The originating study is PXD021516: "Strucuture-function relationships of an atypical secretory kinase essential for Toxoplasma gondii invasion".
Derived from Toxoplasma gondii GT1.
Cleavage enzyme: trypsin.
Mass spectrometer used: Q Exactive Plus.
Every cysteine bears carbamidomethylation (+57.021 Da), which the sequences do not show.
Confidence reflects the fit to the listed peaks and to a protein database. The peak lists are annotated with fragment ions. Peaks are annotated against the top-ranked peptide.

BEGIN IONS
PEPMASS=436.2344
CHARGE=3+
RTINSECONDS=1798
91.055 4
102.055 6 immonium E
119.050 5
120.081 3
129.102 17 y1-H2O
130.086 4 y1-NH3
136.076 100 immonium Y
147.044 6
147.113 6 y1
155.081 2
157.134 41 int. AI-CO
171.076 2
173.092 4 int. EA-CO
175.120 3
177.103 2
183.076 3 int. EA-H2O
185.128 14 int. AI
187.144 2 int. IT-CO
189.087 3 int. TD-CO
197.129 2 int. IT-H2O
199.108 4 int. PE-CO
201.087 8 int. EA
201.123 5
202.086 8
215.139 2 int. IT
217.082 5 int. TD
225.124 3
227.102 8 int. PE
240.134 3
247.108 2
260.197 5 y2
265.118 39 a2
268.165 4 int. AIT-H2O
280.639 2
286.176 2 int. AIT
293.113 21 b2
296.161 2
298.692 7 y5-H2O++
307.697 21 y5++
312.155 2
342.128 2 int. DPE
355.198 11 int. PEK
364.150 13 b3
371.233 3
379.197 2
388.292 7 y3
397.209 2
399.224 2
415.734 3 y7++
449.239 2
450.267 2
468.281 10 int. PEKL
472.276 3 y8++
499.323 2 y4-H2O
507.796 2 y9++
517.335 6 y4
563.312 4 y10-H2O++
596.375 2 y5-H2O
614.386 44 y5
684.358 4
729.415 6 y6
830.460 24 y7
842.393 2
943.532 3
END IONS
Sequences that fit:
* YEAITDPEKLK	99%
Modifications: none; Formula: C59H95N13O20; Monoisotopic mass: 1305.6816 Da; Precursor mass error: -0.2 ppm; Intensity explained: 86%; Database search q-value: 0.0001; Source protein: Heat shock protein HSP90 (TGGT1_288380, A0A125YVB6); Protein positions: 48-58; Measured neutral mass: 1305.681 Da